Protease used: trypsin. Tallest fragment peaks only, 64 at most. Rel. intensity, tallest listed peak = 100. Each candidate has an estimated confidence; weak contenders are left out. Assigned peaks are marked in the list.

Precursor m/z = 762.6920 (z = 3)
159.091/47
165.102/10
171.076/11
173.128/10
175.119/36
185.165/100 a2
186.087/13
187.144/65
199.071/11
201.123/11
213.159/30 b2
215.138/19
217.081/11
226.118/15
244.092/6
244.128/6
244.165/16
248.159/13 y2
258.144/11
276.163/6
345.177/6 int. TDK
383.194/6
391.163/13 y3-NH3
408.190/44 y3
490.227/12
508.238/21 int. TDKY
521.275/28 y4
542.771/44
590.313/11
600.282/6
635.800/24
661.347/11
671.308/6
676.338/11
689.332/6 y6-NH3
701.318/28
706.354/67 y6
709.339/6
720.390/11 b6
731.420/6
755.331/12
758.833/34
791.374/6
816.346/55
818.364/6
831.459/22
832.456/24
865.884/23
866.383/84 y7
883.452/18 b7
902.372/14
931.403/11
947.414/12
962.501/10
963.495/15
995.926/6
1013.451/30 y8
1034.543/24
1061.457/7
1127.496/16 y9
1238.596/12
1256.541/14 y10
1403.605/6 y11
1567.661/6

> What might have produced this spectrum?
1. IVTDKYYFENFC(cam)GQLC(cam)TK [almost certain]

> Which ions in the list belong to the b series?
b2, b6 and b7.

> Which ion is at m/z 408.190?
What appears at m/z 408.190 is y3, namely the last 3 residues (CTK), charge 1+.

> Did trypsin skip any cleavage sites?
1, on the C-terminal side of K5.

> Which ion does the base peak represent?
mz=185.165; ion=a2; description=the first 2 residues (IV), charge 1+, minus CO